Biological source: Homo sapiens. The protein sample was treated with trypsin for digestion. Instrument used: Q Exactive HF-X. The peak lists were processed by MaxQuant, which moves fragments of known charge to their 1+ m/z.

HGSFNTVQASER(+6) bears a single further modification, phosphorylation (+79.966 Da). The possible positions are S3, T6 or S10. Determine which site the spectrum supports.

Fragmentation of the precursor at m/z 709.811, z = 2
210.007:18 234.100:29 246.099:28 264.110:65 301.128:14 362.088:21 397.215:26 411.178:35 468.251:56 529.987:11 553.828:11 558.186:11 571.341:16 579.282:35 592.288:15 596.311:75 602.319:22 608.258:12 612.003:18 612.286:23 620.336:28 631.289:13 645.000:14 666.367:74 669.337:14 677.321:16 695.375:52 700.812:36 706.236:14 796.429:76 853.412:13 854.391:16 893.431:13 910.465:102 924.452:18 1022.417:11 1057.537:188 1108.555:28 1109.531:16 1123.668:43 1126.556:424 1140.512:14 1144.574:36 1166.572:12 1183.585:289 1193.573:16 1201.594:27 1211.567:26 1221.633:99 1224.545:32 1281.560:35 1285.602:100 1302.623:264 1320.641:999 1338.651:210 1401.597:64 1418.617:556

The position is S3, as in HGS(ph)FNTVQASER(+6). ion(s): y_7 at 796.429, y_8 at 910.465 and y_9 at 1057.537 | fits: S3 | does not fit: T6. ion(s): y_7 at 796.429, y_8 at 910.465 and y_9 at 1057.537 | fits: S3 | does not fit: S10.

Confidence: 99%
Annotated peaks: y_3 +SER(+6) (397.215) | y_4 +A (468.251) | y_5 +Q (596.311) | y_6 +V (695.375) | y_7 +T (796.429) | y_8 +N (910.465) | y_9 +F (1057.537) | y_10 +S(ph) (1224.545) | y_11 +G (1281.560) | b_3 +HGS(ph) (362.088) | b_9 (1022.417) | y_5-NH3 (579.282) | y_10-H3PO4 (1126.556) | y_11-H3PO4 (1183.585) | y_11-H3PO4²⁺ (592.288) | b_3-H3PO4 (264.110) | b_4-H3PO4 (411.178) | b_6-H2O (706.236) | b_11-H3PO4 (1140.512) | precursor-H2O²⁺ (700.812) | precursor (1418.617)